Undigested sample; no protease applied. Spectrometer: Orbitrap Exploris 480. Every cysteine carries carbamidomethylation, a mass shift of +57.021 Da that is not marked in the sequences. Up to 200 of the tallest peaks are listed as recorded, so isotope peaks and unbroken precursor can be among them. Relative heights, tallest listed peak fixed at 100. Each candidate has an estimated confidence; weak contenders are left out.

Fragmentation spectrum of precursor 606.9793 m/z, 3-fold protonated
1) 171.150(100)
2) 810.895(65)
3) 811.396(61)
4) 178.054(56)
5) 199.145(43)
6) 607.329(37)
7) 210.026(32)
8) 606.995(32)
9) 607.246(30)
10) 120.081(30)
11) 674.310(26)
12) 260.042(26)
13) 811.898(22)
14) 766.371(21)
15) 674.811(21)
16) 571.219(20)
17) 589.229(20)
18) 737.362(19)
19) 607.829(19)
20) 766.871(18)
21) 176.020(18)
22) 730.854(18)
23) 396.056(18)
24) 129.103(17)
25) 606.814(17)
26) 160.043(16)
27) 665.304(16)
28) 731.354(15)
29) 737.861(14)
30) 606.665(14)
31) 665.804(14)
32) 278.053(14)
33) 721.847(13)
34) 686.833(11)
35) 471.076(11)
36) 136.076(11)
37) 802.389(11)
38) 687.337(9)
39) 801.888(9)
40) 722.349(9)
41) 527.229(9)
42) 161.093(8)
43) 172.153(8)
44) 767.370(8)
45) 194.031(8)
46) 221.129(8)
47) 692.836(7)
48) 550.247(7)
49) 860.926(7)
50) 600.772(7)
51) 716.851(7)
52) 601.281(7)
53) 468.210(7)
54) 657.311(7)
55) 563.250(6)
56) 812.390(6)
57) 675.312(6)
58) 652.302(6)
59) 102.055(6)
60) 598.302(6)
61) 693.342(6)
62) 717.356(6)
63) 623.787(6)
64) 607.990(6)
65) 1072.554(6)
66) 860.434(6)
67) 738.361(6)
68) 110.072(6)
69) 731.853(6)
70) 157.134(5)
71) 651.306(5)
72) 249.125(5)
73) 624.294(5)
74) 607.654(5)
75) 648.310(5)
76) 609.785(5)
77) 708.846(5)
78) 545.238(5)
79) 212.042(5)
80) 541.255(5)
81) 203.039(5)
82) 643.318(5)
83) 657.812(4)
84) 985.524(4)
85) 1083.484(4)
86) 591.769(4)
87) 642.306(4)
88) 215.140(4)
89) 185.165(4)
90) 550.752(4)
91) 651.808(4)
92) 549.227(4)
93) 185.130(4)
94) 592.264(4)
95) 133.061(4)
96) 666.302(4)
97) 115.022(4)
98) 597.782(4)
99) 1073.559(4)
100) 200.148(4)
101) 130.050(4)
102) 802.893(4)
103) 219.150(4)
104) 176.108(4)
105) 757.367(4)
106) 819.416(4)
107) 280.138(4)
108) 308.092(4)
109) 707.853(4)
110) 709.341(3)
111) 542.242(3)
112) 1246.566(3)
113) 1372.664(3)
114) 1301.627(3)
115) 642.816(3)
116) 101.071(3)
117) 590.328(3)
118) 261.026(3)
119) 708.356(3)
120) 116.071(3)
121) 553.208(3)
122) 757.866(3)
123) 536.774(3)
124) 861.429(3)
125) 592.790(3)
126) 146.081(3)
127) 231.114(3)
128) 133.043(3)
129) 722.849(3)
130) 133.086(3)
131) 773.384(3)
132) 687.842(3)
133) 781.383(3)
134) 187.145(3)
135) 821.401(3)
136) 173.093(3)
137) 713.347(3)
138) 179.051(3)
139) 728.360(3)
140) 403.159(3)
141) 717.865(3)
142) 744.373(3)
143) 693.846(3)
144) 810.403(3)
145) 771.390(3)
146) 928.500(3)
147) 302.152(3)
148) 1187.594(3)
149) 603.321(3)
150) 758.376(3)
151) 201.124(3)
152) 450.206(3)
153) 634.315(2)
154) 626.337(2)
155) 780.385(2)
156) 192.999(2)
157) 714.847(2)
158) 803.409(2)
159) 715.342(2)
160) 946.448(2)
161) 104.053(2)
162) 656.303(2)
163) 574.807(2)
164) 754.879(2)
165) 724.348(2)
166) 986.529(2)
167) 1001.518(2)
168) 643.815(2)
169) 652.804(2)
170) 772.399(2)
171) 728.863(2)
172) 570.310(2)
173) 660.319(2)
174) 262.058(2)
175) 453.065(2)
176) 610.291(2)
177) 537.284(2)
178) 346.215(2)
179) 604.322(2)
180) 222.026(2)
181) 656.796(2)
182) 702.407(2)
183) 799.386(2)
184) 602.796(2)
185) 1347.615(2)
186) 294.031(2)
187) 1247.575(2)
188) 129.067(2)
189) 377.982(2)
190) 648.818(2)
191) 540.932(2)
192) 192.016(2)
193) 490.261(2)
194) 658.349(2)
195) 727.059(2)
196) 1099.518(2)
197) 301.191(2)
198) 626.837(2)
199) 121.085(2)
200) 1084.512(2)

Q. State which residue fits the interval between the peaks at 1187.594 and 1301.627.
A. Gap of 114.033 observed, consistent with residue mass 114.043 for asparagine (N).

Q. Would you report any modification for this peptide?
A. No modifications to list.

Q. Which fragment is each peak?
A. y2 +AA 161.093, y8 928.500, y9 +G 985.524, y10 +S 1072.554, y10(2+) 536.774, y11 +D 1187.594, y12 +N 1301.627, y13 +A 1372.664, y13(2+) 686.833, y14(2+) +T 737.362, y15(2+) +F 810.895, y15(3+) 540.932, y16(2+) +V 860.434, b2 +VV 199.145, b3 +F 346.215, b14(2+) 773.384, y12-H2O(2+) 642.306, y14-H2O(2+) 728.360, y15-H2O(2+) 801.888, y15-NH3(2+) 802.389, b15-NH3(2+) 821.401, a2 171.150, imm H 110.072, imm F 120.081, imm Y 136.076, imm F iso1 121.085, a2 iso1 172.153, b2 iso1 200.148, y13(2+) iso1 687.337, y13(2+) iso2 687.842, y14-H2O(2+) iso1 728.863, y14(2+) iso1 737.861, y14(2+) iso2 738.361, y15-NH3(2+) iso1 802.893, y15(2+) iso1 811.396, y15(2+) iso2 811.898, y9 iso1 986.529, y10 iso1 1073.559

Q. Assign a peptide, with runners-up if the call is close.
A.
- VVFTANDSGPRHYTIAA [0.99]